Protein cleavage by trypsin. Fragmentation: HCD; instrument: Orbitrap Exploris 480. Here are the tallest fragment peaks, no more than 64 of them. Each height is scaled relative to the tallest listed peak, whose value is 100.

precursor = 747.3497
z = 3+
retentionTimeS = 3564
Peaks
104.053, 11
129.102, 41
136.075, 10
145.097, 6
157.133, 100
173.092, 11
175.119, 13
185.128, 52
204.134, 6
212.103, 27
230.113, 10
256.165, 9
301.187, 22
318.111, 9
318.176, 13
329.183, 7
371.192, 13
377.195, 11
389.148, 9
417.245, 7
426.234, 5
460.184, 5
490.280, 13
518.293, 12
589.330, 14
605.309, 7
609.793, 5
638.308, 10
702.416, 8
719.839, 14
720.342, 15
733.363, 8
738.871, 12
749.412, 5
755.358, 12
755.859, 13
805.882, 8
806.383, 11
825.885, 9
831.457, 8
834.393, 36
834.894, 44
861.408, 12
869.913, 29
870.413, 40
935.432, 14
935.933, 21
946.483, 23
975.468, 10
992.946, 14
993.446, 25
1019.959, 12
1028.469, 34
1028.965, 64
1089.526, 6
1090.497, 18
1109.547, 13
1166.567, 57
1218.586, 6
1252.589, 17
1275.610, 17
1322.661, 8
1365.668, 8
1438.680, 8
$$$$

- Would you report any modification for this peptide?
  Nope.

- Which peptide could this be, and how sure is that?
  AIADMAGTAYGKDNQQDIAMR - 0.99

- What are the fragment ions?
  104.053 = immonium M; 136.075 = immonium Y; 157.133 = a2+; 175.119 = y1+; 185.128 = b2+; 256.165 = b3+; 318.111 = internal-ADM; 371.192 = b4+; 377.195 = y3+; 389.148 = internal-ADMA; 490.280 = y4+; 605.309 = y5+; 609.793 = y10++; 638.308 = y11++; 719.839 = y12++; 720.342 = y12++ isotope; 733.363 = y6+; 755.358 = y13++; 755.859 = y13++ isotope; 805.882 = y14++; 806.383 = y14++ isotope; 825.885 = y15-NH3++; 834.393 = y15++; 834.894 = y15++ isotope; 869.913 = y16++; 870.413 = y16++ isotope; 935.432 = y17++; 935.933 = y17++ isotope; 975.468 = y8+; 992.946 = y18++; 993.446 = y18++ isotope; 1019.959 = y19-NH3++; 1028.469 = y19++; 1028.965 = y19++ isotope; 1090.497 = y9+; 1218.586 = y10+; 1275.610 = y11+; 1438.680 = y12+
Probable second peptide in the scan: ATGVGYDELATVNGK (2+), giving 173.092 = b2+; 204.134 = y2+; 230.113 = b3+; 318.176 = y3+; 329.183 = b4+; 417.245 = y4+; 518.293 = y5+; 589.330 = y6+; 702.416 = y7+; 831.457 = y8+; 946.483 = y9+; 1109.547 = y10+; 1166.567 = y11+; 1322.661 = y13+